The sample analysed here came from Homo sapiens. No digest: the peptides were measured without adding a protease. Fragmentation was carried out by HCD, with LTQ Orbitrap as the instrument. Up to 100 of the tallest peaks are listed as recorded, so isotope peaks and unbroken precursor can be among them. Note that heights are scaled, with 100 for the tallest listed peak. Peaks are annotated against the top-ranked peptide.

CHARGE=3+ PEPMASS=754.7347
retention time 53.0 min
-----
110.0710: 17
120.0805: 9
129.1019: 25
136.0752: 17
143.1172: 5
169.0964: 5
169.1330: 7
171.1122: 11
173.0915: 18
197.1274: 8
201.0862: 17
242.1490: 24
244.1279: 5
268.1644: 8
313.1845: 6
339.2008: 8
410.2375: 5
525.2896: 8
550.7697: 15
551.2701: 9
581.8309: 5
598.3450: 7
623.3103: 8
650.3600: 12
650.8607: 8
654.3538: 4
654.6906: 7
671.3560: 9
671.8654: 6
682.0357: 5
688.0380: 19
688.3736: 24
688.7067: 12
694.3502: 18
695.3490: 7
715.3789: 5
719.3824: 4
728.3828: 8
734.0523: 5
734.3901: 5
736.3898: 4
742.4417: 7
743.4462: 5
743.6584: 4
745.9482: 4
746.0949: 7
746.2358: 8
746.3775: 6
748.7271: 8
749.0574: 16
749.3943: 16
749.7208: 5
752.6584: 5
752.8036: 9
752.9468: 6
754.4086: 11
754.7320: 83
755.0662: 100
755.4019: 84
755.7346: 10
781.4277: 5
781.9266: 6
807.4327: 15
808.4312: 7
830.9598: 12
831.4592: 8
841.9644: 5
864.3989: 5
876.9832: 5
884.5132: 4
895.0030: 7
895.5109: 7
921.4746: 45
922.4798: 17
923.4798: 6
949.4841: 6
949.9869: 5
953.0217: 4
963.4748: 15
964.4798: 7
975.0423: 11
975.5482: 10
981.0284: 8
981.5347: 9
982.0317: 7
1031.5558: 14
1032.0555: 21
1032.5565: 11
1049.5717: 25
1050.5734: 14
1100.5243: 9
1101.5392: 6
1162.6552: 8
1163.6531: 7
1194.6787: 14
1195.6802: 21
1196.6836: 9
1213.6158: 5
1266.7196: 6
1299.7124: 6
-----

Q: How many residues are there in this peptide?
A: Residues: 20.

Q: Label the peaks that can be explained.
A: 755.0662 precursor(3+) isotope, 755.4019 precursor(3+) 2nd isotope, 754.7320 precursor(3+), 921.4746 y(8), 1049.5717 y(9), 688.3736 y(18)(3+) isotope, 1032.0555 y(18)(2+) isotope, 688.0380 y(18)(3+), 173.0915 a(2), 694.3502 y(6), 110.0710 imm H, 922.4798 y(8) isotope, 136.0752 imm Y, 201.0862 b(2), 749.0574 precursor-NH3(3+), 749.3943 precursor-NH3(3+) isotope, 807.4327 y(7), 550.7697 b(10)(2+), 963.4748 b(9), 1050.5734 y(9) isotope, 1031.5558 y(18)(2+), 830.9598 y(14)(2+), 688.7067 y(18)(3+) 2nd isotope, 650.3600 y(11)(2+), 1032.5565 y(18)(2+) 2nd isotope, 755.7346 precursor(3+) 3rd isotope, 671.3560 b(12)(2+), 981.5347 y(17)(2+) isotope, 1100.5243 b(10), 551.2701 b(10)(2+) isotope, 1162.6552 y(10), 525.2896 y(9)(2+), 831.4592 y(14)(2+) isotope, 728.3828 b(13)(2+), 623.3103 y(5), 748.7271 precursor-H2O(3+), 650.8607 y(11)(2+) isotope, 981.0284 y(17)(2+), 1163.6531 y(10) isotope, 654.6906 y(17)(3+) isotope, 895.5109 y(15)(2+) isotope, 808.4312 y(7) isotope, 695.3490 y(6) isotope, 964.4798 b(9) isotope, 895.0030 y(15)(2+), 982.0317 y(17)(2+) 2nd isotope, 781.9266 y(13)(2+) isotope, 1299.7124 y(11), 923.4798 y(8) 2nd isotope, 1213.6158 b(11), 781.4277 y(13)(2+), 864.3989 b(8), 244.1279 internal DK, 581.8309 y(10)(2+), 654.3538 y(17)(3+), 719.3824 b(13)-H2O(2+)

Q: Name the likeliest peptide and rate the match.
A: AETGDKVYVHLKNLASRPYT
Posterior probability: 99%